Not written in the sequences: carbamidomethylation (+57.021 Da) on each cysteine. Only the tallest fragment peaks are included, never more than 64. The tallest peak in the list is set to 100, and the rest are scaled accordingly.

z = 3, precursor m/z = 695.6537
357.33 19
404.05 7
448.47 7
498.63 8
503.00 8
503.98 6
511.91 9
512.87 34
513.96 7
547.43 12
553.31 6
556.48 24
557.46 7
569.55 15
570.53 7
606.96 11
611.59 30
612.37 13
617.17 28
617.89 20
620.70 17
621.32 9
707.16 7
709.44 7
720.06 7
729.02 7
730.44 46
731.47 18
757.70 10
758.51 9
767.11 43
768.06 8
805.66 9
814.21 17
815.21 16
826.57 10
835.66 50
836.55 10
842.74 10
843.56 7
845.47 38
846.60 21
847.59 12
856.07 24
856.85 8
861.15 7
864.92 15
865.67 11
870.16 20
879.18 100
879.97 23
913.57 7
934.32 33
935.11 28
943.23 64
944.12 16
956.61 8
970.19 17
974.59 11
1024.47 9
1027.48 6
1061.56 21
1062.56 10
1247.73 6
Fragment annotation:
- 357.33: y3+
- 730.44: y7+
- 845.47: y8+
- 974.59: y9+
- 1061.56: y10+
- 1247.73: y12+
- 767.11: y14++
- 511.91: y14+++
- 835.66: y15++
- 879.18: y16++
- 943.23: y17++
- 553.31: b5+
- 709.44: b6+
- 448.47: b8++
- 1024.47: b9+
- 512.87: b9++
- 556.48: b10++
- 620.70: b11++
- 729.02: b13++
- 864.92: b16++
- 913.57: b17++
- 970.19: b18++
- 826.57: y15-H2O++
- 547.43: b10-H2O++
- 720.06: b13-H2O++
- 856.07: b16-H2O++
- 731.47: y7+ 13C
- 846.60: y8+ 13C
- 1062.56: y10+ 13C
Rank 1: AEQSHREGESEDTGNTPIK (confident)
Modified residues: none; Chemical formula: C83H133N27O36; Calculated mass: 2083.9407 Da; Precursor error: -0.7 ppm; Matched intensity: 59%; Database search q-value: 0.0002; From protein: Uncharacterized protein (B9G79_04680, A0A1Z3N670); Protein's organism: Bdellovibrio bacteriovorus; Precursor neutral mass: 2083.939 Da; Residues the ladder does not order: A1-E2, G14-T16

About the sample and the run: Recorded for this sample: organism: Bdellovibrio bacteriovorus; material: cells; extract: sucrose gradient top fraction (soluble cytosolic proteins); method: LTQ Orbitrap Velos, CID, 120 min stepped gradient. Cleaved with trypsin. These are CID spectra. MS2 resolution: low (0.5 m/z tolerance).